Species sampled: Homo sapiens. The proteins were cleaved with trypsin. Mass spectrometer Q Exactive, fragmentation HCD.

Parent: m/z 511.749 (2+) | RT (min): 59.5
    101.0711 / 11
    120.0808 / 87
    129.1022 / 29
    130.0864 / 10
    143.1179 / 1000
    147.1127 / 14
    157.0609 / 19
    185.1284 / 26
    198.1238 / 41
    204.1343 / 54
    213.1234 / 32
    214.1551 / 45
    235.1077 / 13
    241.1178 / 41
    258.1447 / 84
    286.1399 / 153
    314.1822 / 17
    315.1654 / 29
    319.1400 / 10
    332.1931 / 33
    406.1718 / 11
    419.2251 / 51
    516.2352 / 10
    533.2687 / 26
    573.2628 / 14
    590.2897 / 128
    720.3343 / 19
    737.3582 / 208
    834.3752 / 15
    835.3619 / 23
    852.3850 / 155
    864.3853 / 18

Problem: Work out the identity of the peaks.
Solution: 143.1179 = a1; 737.3582 = y7; 852.3850 = y8; 286.1399 = b2; 590.2897 = y6; 120.0808 = imm. F; 258.1447 = a2; 204.1343 = y2; 419.2251 = y4; 332.1931 = y3; 129.1022 = y1-18; 315.1654 = y3-17; 533.2687 = y5; 835.3619 = y8-17; 720.3343 = y7-17; 314.1822 = y3-18; 834.3752 = y8-18; 573.2628 = y6-17; 147.1127 = y1; 101.0711 = imm. Q; 406.1718 = int FGNS; 319.1400 = int FGN; 130.0864 = y1-17

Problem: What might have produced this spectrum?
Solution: [Carbamidomethyl]-LDFGNSQGK, probability 85%; other, probability 15%